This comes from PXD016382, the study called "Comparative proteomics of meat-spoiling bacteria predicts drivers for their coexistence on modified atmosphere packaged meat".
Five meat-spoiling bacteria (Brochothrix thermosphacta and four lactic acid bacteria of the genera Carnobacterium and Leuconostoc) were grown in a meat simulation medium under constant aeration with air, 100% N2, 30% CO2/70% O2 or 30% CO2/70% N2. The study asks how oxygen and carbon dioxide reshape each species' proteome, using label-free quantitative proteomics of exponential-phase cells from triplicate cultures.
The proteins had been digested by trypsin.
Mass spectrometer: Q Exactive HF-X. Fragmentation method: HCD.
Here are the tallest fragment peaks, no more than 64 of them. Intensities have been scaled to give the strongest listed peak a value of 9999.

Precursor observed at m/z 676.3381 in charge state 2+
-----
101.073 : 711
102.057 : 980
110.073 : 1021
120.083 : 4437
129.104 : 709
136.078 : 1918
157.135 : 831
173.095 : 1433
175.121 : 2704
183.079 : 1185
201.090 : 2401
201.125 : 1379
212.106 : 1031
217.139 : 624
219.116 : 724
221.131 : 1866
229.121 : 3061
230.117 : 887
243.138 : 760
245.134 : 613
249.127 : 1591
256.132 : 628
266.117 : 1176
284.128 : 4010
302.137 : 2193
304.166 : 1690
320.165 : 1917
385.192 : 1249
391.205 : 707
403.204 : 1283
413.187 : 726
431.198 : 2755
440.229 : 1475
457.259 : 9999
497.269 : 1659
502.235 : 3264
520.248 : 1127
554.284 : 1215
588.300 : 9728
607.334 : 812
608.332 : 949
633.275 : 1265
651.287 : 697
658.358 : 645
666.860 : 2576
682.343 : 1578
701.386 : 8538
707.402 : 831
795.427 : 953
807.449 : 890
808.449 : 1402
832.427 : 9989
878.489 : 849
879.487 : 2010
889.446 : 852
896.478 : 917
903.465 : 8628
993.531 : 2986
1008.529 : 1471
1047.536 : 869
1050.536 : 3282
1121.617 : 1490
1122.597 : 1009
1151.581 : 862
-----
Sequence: EATFAMIMPANR 0.99
PTMs: none
Molecular formula: C58H94N16O17S2
Theoretical neutral mass: 1350.6424 Da
Share of listed intensity explained: 66%
Bonds covered: 8 of 11
Observed mass: 1350.662 Da
Order not shown by the fragments: E1-A2, P9-N11
Marked peaks: {"y1": 175.121, "y4": 457.259, "y5": 588.300, "y6": 701.386, "y7": 832.427, "y8": 903.465, "y9": 1050.536, "y10": 1151.581, "b2": 201.090, "b3": 302.137, "b5": 520.248, "b6": 651.287, "y4-NH3": 440.229, "b2-H2O": 183.079, "b3-H2O": 284.128, "b4-H2O": 431.198, "b5-H2O": 502.235, "b6-H2O": 633.275, "a1": 102.057, "a2": 173.095, "int. MI-CO": 217.139, "int. FA": 219.116, "int. TF-CO": 221.131, "int. MI": 245.134, "int. TF": 249.127, "int. ATF": 320.165, "int. ATFA": 391.205, "immonium F": 120.083}